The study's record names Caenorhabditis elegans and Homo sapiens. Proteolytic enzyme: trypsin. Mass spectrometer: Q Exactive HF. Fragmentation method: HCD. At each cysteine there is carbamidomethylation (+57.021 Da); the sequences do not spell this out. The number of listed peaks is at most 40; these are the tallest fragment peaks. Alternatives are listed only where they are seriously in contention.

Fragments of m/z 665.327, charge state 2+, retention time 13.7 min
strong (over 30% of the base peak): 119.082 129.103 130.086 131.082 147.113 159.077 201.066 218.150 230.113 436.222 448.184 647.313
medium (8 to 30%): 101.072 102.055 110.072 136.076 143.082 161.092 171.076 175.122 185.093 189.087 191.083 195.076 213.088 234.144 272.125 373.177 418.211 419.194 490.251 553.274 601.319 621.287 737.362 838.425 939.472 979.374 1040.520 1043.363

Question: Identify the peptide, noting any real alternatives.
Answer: STTTTTTTTEASK
Match probability: 99%

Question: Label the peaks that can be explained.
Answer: 147.113: y1 | 234.144: y2 | 737.362: y7 | 838.425: y8 | 939.472: y9 | 1040.520: y10 | 189.087: b2 | 129.103: y1-H2O | 130.086: y1-NH3 | 171.076: b2-H2O | 272.125: b3-H2O | 373.177: b4-H2O | 161.092: a2 | 102.055: immonium E

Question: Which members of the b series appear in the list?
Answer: b2.

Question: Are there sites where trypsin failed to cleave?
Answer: No missed cleavages.